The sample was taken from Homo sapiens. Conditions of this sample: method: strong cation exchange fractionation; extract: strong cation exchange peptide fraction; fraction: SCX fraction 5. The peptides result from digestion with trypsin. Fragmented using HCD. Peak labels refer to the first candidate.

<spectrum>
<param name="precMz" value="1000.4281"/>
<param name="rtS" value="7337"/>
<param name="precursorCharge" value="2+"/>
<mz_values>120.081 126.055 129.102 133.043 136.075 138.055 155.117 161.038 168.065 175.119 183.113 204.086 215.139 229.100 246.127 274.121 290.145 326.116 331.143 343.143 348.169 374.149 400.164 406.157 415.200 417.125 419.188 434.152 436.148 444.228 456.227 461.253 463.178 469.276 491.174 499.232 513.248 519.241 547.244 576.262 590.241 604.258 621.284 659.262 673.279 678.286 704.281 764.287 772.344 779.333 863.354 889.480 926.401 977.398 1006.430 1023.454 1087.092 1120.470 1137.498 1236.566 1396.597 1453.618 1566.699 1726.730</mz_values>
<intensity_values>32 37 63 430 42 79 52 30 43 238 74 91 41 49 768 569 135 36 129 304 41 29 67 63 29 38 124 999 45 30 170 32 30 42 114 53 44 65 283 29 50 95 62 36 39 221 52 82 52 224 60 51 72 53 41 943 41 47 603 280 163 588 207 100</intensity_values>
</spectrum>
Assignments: 120.081 [F immonium] | 133.043 [a1] | 175.119 [y1] | 246.127 [a2] | 274.121 [b2] | 290.145 [y2] | 331.143 [internal C[Carbamidomethyl]LG] | 374.149 [internal C[Carbamidomethyl]VN] | 406.157 [a3] | 419.188 [y3] | 434.152 [b3] | 444.228 [internal LC[Carbamidomethyl]LG] | 491.174 [internal C[Carbamidomethyl]LGC[Carbamidomethyl]] | 576.262 [a5] | 604.258 [b5] | 678.286 [y5] | 764.287 [b6] | 779.333 [y6] | 863.354 [b7] | 926.401 [y7] | 977.398 [b8] | 1006.430 [y8-NH3] | 1023.454 [y8] | 1120.470 [y9-NH3] | 1137.498 [y9] | 1236.566 [y10] | 1396.597 [y11] | 1453.618 [b12] | 1566.699 [y13] | 1726.730 [y14]
Best hit: C[Carbamidomethyl]LC[Carbamidomethyl]LGC[Carbamidomethyl]VNPFTMQEDR
P(correct): 0.99
Runners-up: none in contention
Modifications: carbamidomethylation on C1, carbamidomethylation on C3 and carbamidomethylation on C6
Explained intensity: 77%
Taxon: Homo sapiens